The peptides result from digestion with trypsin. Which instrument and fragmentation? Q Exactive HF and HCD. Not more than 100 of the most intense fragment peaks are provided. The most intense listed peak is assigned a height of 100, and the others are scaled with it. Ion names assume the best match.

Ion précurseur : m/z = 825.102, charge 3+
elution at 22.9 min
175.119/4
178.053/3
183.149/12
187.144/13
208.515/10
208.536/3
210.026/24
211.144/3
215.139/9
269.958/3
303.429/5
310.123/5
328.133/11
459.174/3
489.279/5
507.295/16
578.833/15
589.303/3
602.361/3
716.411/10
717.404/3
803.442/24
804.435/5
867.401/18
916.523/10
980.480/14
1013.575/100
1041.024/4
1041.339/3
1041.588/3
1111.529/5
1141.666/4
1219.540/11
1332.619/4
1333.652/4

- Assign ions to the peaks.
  {"y9": 1013.575, "y7": 803.442, "y9++": 507.295, "a2": 187.144, "int PL-CO": 183.149, "b10": 1219.540, "y8": 916.523, "y6": 716.411, "b2": 215.139, "y4": 489.279, "y1": 175.119, "b11": 1332.619, "y10": 1141.666, "int PL": 211.144, "y5": 602.361}

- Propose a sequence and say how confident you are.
  ITMNC(+57.02)NKIEDLKPLSNLTNVR
Est. probability: 0.99

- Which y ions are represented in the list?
  y1, y4, y5, y6, y7, y8, y9 and y10.

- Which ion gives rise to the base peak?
  Assignment for m/z 1013.575: y9, i.e. the last 9 residues (PLSNLTNVR), charge 1+.